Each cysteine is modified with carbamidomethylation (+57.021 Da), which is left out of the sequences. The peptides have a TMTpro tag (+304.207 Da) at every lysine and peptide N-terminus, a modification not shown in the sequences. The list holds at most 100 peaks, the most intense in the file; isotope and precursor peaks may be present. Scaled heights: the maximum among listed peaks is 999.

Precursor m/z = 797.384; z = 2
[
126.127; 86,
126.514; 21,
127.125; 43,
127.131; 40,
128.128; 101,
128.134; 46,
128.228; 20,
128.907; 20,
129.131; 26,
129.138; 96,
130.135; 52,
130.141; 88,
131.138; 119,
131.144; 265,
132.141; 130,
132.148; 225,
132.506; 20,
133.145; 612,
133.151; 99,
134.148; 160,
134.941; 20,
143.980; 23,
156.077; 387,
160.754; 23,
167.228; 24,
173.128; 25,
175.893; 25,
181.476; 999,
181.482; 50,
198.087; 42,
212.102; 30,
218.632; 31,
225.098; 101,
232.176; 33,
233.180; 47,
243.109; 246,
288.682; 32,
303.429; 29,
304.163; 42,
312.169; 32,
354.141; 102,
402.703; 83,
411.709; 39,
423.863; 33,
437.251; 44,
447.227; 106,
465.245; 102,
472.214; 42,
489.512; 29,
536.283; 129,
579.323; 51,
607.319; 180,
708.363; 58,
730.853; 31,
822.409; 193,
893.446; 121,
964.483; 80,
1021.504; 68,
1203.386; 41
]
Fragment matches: 156.077 = y1+; 243.109 = y2+; 472.214 = y4+; 465.245 = b1+; 536.283 = b2+; 607.319 = b3+; 708.363 = b4+; 822.409 = b5+; 893.446 = b6+; 964.483 = b7+; 1021.504 = b8+; 225.098 = y2-H2O+; 354.141 = y3-NH3+; 437.251 = a1+; 579.323 = a3+; 126.127 = tag reporter; 127.125 = tag reporter; 127.131 = tag reporter; 128.128 = tag reporter; 128.134 = tag reporter; 129.131 = tag reporter; 129.138 = tag reporter; 130.135 = tag reporter; 130.141 = tag reporter; 131.138 = tag reporter; 131.144 = tag reporter; 132.141 = tag reporter; 132.148 = tag reporter; 133.145 = tag reporter; 133.151 = tag reporter; 134.148 = tag reporter
Suggested sequence: CAATNAAGTTQSH
Assignment confidence: 99%
Explained intensity: 68% | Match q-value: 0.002 | Protein's organism: Mus musculus

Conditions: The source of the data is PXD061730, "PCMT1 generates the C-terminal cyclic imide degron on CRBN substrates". Organisms in this study: Homo sapiens and Mus musculus. Urea lysis, reduction and alkylation, methanol-chloroform precipitation, Lys-C/trypsin digestion, TMTpro 16-plex labelling, high-pH reverse-phase fractionation into 20 pooled fractions, LC-MS/MS on an Orbitrap Eclipse. The sample: run type: fraction series; material: hippocampus; tmt channels: wild type and Crbn knockout mice (4 each); fraction: 14. Proteolysis: trypsin. MS/MS on Orbitrap Eclipse, fragmentation by HCD.